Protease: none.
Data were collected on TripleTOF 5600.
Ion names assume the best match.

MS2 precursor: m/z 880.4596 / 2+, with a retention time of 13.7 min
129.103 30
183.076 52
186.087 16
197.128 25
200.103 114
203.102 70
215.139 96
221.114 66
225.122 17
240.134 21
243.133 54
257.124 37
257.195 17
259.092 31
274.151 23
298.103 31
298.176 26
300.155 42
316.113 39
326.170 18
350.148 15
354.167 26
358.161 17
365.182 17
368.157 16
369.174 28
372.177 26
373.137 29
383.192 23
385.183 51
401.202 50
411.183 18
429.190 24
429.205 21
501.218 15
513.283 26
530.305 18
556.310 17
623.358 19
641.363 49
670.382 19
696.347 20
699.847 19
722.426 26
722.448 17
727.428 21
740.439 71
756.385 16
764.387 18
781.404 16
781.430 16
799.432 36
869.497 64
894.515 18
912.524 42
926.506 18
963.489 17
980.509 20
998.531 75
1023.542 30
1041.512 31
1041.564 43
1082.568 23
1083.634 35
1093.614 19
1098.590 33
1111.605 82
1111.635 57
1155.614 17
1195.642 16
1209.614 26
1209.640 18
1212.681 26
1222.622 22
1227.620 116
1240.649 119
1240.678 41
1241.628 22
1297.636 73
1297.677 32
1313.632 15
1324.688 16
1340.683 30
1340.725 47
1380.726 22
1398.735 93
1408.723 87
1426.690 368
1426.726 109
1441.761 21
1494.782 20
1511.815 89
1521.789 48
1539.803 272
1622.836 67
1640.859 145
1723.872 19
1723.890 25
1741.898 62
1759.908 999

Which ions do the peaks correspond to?
221.114 [y2 +TT] | 200.103 [b2 +AQ] | 257.124 [b3 +G] | 385.183 [b4 +Q] | 513.283 [b5 +K] | 641.363 [b6 +K] | 740.439 [b7 +V] | 869.497 [b8 +E] | 998.531 [b9 +E] | 1111.605 [b10 +L] | 556.310 [b10++] | 1240.649 [b11 +E] | 1297.677 [b12 +G] | 1426.726 [b13 +E] | 1539.803 [b14 +I] | 1640.859 [b15 +T] | 203.102 [y2-H2O] | 183.076 [b2-NH3] | 368.157 [b4-NH3] | 623.358 [b6-H2O] | 722.426 [b7-H2O] | 980.509 [b9-H2O] | 1093.614 [b10-H2O] | 1222.622 [b11-H2O] | 1408.723 [b13-H2O] | 1521.789 [b14-H2O] | 1622.836 [b15-H2O] | 1398.735 [a13] | 1511.815 [a14] | 1759.908 [precursor] | 298.103 [int. EGE-H2O] | 300.155 [int. LEG] | 316.113 [int. EGE] | 354.167 [int. EEL-H2O] | 358.161 [int. VEE] | 372.177 [int. EEL] | 401.202 [int. GEIT] | 429.205 [int. ELEG] | 501.218 [int. EELE]

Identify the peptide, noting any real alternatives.
AQGQKKVEELEGEITT
ID confidence: 0.99
Also possible: none in contention

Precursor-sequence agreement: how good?
Theoretical m/z = 880.4573, thus error = +2.7 ppm.